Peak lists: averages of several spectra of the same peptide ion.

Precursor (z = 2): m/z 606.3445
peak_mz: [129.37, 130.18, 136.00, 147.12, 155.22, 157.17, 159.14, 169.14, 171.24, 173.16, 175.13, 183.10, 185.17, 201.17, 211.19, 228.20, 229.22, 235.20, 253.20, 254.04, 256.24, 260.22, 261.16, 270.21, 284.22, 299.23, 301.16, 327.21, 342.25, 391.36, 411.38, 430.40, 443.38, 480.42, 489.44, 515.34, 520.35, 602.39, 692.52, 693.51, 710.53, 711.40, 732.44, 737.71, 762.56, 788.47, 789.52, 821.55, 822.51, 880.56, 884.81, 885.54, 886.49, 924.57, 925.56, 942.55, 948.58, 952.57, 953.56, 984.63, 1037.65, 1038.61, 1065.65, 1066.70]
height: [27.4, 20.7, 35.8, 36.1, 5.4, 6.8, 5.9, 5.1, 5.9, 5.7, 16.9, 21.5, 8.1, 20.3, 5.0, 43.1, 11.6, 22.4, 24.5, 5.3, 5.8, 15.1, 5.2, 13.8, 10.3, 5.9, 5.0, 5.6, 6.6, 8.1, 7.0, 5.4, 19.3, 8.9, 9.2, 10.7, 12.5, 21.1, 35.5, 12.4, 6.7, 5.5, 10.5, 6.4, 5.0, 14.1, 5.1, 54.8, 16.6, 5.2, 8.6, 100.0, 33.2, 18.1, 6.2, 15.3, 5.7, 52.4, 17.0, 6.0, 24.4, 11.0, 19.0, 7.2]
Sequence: LRPLPDEMIK
How sure: 99%
Modifications: none
Calculated monoisotopic mass: 1210.6744 Da
Matched intensity: 40%
Bonds covered: 6 of 9
Annotation: {"147.12": "y1", "253.20": "b2-NH3", "260.22": "y2", "270.21": "b2", "391.36": "y3", "480.42": "b4", "520.35": "y4", "692.52": "b6", "693.51": "b6 13C", "732.44": "y6", "821.55": "b7", "822.51": "b7 13C", "924.57": "y8-H2O or a8", "942.55": "y8", "952.57": "b8", "953.56": "b8 13C", "1037.65": "a9", "1065.65": "b9", "1066.70": "b9 13C"}

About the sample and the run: Species of origin: Zea mays. Tandem mass spectra were obtained by HCD. The fragment scans are low resolution (about ±0.5 m/z).